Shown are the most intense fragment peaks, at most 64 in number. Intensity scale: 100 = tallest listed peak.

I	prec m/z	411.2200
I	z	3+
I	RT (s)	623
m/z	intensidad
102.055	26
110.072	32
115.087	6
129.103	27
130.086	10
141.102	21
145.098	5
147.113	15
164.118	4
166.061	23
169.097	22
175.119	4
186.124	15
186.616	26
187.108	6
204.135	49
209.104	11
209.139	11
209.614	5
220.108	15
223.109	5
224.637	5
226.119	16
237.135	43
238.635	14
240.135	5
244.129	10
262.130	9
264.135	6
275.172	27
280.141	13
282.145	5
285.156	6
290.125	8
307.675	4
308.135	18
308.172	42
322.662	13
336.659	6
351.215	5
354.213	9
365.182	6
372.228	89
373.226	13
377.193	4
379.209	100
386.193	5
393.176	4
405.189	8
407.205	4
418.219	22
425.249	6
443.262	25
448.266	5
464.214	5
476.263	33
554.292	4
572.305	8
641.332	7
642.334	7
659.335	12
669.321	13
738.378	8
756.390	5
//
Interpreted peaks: 102.055 immonium E, 110.072 immonium H, 129.103 y1-18, 130.086 y1-17, 141.102 internal AP-28, 147.113 y1, 169.097 internal AP, 186.124 y2-18, 186.616 y4^2, 187.108 y2-17, 204.135 y2, 209.104 internal HA, 209.139 a2, 226.119 internal PAG, 237.135 b2, 238.635 b5^2, 240.135 internal AAP, 264.135 internal PPS-18, 275.172 y3, 280.141 internal HAA, 282.145 internal PPS, 308.172 b3, 351.215 a4, 354.213 y4-18, 372.228 y4, 377.193 internal HAAP, 379.209 b4, 386.193 b8-18^2, 418.219 y9-18^2, 443.262 y5, 448.266 a5, 476.263 b5, 554.292 y6-18, 572.305 y6, 641.332 y7-18, 642.334 b7-18, 659.335 y7, 738.378 y8-18, 756.390 y8
Proposed peptides:
- VHAAPPSEAPAGK [almost certain]
Calculated monoisotopic mass: 1230.6357 Da; Matched intensity: 80%; Bonds covered: 11 of 12; Protein's organism: Felis catus; Observed mass: 1230.638 Da; Order not shown by the fragments: V1-H2

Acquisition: Organism: Felis catus. Resource study building a PeptideAtlas of the domestic cat proteome from immortalized feline cell lines, several tissues and serum using DDA proteomics. Tissues come from a single healthy cat, acquired as technical replicate runs; the aim is identification coverage, not comparison between groups. Conditions of this sample: material: brain tissue; health: healthy. Peptides were produced with trypsin as the protease. Spectra were recorded on Q Exactive HF using HCD fragmentation.